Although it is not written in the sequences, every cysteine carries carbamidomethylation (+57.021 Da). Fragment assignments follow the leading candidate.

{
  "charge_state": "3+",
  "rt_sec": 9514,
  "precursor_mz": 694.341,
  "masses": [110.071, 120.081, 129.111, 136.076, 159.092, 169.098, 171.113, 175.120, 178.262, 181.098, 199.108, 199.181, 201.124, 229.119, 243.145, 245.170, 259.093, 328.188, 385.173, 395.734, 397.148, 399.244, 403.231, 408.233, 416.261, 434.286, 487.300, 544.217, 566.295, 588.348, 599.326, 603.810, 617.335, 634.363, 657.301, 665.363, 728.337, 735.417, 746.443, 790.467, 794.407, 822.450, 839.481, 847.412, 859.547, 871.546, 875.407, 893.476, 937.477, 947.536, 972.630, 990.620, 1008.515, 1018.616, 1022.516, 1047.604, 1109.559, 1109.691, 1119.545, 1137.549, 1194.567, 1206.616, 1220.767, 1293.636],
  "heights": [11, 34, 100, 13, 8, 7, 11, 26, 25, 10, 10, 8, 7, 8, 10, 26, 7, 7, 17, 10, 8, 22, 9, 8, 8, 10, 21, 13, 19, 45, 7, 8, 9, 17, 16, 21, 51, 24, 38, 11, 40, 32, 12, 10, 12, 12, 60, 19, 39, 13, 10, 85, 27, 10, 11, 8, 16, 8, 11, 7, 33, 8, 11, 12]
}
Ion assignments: y1 (175.120), y3 (416.261), y4 (487.300), y5 (588.348), y6 (735.417), y7 (822.450), y8 (937.477), y9 (1008.515), y10 (1109.559), y11 (1206.616), y11^2 (603.810), b4 (397.148), b5 (544.217), b6 (657.301), b7 (728.337), b8 (875.407), a8 (847.412), int. PTAD (385.173), H immonium (110.071), F immonium (120.081)
ID: DSGHFLAFPTADSFTAQIR (0.99)
Modified residues: none
Bonds covered: 14 of 18
From protein: Hypothetical conserved protein (RHE_PE00339, Q2K0X9)
Protein's organism: Rhizobium etli
Order taken from the database: D1-H4, Q17-I18

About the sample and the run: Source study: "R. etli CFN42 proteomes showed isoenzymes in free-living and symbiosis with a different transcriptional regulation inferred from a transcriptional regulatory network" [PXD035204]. The sample is from Rhizobium etli CFN 42. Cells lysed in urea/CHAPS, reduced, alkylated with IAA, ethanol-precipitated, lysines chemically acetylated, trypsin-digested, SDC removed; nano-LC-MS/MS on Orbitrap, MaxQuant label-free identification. Sample conditions: strain: CFN42; material: free-living cells; setting: free-living culture; time: 6 h growth; medium: minimal medium with ammonium chloride and succinate. The digesting enzyme was trypsin. Spectra from LTQ, fragmentation method HCD.